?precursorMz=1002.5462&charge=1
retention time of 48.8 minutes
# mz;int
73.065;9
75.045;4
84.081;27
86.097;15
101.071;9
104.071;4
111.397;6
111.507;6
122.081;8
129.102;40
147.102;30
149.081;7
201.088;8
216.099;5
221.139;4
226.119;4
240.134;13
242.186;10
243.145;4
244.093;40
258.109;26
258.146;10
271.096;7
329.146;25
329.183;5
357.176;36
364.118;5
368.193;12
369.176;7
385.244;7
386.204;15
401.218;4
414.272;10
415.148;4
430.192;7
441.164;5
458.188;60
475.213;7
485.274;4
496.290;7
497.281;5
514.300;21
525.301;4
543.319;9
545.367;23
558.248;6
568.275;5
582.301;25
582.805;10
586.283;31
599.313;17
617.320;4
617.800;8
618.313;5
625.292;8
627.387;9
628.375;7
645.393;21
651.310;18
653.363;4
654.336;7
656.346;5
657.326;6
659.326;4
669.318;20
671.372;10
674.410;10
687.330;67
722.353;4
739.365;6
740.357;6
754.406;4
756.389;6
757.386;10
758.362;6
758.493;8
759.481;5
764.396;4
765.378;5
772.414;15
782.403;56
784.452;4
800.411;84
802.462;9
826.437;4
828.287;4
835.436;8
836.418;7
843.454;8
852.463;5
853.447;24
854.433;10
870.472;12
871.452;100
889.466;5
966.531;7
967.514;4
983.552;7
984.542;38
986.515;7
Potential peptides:
- AEQEKTLAL (prob. 99%)
Modified residues: none
Theoretical neutral mass: 1001.5393 Da
Intensity explained: 54%
Bond coverage: 7 of 8
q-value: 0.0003
Source protein: Guanylate-binding protein 2 (GBP2, P32456)
Protein's organism: Homo sapiens
Measured neutral mass: 1001.539 Da
Assignments: 871.452 [b8] | 800.411 [b7] | 687.330 [b6] | 458.188 [b4] | 782.403 [b7-H2O] | 984.542 [precursor-H2O] | 586.283 [b5] | 84.081 [immonium K-NH3] | 258.109 [int. EQ] | 329.146 [b3] | 853.447 [b8-H2O] | 545.367 [y5] | 669.318 [b6-H2O] | 386.204 [int. QEK] | 86.097 [immonium L/I] | 240.134 [int. EK-H2O] | 368.193 [int. QEK-H2O] | 854.433 [b8-NH3] | 674.410 [y6] | 414.272 [int. KTLA] | 258.146 [int. EK] | 101.071 [immonium Q] | 802.462 [y7] | 843.454 [a8] | 201.088 [b2] | 430.192 [a4] | 441.164 [b4-NH3] | 568.275 [b5-H2O] | 784.452 [y7-H2O]

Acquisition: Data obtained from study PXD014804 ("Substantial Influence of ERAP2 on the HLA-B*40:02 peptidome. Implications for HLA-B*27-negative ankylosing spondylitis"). In terms of species, the sample is from Homo sapiens. Experimental condition: strain: HMy2.C1R transfected with HLA-B*40:02; material: B lymphoblastoid cells; extract: HLA class I-bound peptides (W6/32 immunoaffinity, acid elution). Protease digestion: not performed. The peptide ions were fragmented by HCD; the mass spectrometer was Q Exactive.